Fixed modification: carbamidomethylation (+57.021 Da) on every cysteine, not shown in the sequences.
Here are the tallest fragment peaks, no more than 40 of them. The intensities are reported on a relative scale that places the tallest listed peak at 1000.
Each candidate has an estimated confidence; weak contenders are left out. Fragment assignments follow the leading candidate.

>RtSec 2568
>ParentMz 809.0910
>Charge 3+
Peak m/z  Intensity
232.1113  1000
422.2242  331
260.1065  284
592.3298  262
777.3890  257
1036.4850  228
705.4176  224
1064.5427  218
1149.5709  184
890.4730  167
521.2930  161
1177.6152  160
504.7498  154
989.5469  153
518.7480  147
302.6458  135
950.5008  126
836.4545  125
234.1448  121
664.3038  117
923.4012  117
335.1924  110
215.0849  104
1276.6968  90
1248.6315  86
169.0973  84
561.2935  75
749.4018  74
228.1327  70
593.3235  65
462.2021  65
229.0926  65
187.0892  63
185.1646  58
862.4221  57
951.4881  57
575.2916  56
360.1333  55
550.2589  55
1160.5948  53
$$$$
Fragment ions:
232.1113: a2
422.2242: y4
260.1065: b2
592.3298: y6
1036.4850: b9
705.4176: y7
1064.5427: y10
1149.5709: b10
521.2930: y5
1177.6152: y11
518.7480: b9^2+
950.5008: y9
836.4545: y8
234.1448: y2
664.3038: int. PLSHDN
923.4012: b8
335.1924: y3
1276.6968: y12
1248.6315: b11
228.1327: int. NL
462.2021: b8^2+
229.0926: int. NN
575.2916: b10^2+
360.1333: int. NNM
550.2589: int. PLSHD
1160.5948: y11-NH3
Sequence: CVPLSHDNLLVLNNMLAVSTSK
Est. probability: 99%
PTMs: only the fixed ones
Mass error: +0.3 ppm
Bonds covered: 14 of 21
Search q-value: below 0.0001
Protein: Leukotriene A 4 hydrolase (EmuJ_000972400, A0A068YFE2)
Location: 524-545

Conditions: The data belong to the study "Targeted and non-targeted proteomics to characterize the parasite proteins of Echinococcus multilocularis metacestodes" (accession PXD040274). Material from Echinococcus multilocularis was analysed. The digestion used trypsin. Fragmentation technique: HCD.